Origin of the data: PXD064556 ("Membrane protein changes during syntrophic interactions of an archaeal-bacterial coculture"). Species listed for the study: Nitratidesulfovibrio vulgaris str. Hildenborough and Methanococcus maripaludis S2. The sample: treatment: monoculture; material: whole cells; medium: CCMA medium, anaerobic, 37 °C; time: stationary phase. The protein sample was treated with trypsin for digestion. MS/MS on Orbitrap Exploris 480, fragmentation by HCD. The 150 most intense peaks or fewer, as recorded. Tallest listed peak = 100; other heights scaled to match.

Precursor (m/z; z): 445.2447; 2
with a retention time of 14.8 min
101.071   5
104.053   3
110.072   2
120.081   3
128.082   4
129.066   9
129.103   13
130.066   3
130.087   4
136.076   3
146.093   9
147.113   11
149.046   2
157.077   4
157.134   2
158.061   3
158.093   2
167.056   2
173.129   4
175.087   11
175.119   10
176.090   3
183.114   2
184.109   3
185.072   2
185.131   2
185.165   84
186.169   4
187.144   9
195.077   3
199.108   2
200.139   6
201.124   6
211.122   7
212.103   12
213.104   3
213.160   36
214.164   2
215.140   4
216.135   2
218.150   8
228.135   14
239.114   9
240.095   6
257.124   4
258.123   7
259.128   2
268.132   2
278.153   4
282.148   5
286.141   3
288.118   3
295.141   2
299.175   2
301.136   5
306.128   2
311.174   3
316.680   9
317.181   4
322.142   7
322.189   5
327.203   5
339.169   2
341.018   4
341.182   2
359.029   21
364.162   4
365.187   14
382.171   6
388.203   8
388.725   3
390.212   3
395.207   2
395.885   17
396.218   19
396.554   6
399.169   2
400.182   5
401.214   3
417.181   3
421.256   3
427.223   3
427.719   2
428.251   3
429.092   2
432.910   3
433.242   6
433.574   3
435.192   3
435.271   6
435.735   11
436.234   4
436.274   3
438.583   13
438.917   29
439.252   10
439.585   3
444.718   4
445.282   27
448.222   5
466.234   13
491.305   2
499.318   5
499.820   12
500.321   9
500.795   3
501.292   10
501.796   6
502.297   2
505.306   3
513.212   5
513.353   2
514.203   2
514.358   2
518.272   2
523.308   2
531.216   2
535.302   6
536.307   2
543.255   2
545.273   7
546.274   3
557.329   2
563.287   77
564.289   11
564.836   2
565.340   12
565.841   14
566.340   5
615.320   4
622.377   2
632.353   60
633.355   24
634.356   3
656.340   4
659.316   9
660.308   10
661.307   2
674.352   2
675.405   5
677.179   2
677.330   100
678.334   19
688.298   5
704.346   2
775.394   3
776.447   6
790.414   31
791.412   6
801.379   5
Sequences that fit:
1. VLNPTSMK 0.99
Modifications: none
Theoretical neutral mass: 888.4739 Da
Bonds covered: 7 of 7
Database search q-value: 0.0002
Source protein: HTH cro/C1-type domain-containing protein (MMP1210, Q6LXY4)
Position in protein: 88-95
Protein's organism: Methanococcus maripaludis
Neutral mass: 888.475 Da
Assigned peaks: immonium M 104.053, y1-H2O 129.103, y1-NH3 130.087, y1 147.113, NP-CO internal 184.109, a2 185.165, a2 isotope 186.169, PT internal 199.108, LN-CO internal 200.139, NP internal 212.103, NP internal isotope 213.104, b2 213.160, b2 isotope 214.164, LN internal 228.135, PTS-H2O internal 268.132, y2 278.153, y5 2+ 282.148, PTS internal 286.141, b3 327.203, y6 2+ 339.169, y3 365.187, NPTS internal 400.182, PTSM internal 417.181, y4-H2O 448.222, y4 466.234, y5-H2O 545.273, y5-H2O isotope 546.274, y5 563.287, y5 isotope 564.289, y6-H2O 659.316, y6-NH3 660.308, y6-NH3 isotope 661.307, y6 677.330, y6 isotope 678.334, y7 790.414, y7 isotope 791.412